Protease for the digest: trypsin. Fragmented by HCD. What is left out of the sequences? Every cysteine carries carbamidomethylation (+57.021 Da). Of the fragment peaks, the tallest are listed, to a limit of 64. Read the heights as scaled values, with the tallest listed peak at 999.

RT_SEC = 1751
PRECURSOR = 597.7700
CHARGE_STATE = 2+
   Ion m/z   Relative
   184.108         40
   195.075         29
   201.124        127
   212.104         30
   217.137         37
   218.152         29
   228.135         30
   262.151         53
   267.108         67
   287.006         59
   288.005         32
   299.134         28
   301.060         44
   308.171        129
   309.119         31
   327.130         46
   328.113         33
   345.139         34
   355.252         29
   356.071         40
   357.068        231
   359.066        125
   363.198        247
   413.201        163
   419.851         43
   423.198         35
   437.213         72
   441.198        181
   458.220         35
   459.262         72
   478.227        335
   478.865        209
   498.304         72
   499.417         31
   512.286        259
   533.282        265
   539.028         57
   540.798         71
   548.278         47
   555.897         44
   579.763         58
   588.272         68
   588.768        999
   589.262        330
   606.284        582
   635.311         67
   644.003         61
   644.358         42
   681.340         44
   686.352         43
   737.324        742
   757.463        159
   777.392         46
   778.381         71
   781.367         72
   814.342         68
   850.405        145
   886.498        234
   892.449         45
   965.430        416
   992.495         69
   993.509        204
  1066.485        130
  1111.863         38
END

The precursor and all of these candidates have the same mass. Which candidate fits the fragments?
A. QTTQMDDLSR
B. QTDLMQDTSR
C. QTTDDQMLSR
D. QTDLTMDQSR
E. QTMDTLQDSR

B: QTDLMQDTSR. Per candidate, the matched b and y ions number 3 for A, 11 for B, 3 for C, 7 for D and 3 for E.

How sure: 90%
Annotated peaks: b2-H2O at 212.104; y2 at 262.151; b3-H2O at 327.130; b3-NH3 at 328.113; b3 at 345.139; y3 at 363.198; b4-NH3 at 441.198; b4 at 458.220; y4 at 478.227; y5-H2O at 588.272; precursor-H2O^2+ at 588.768; b5 at 589.262; y5 at 606.284; y6 at 737.324; b7-H2O at 814.342; y7 at 850.405; y8 at 965.430; y9 at 1066.485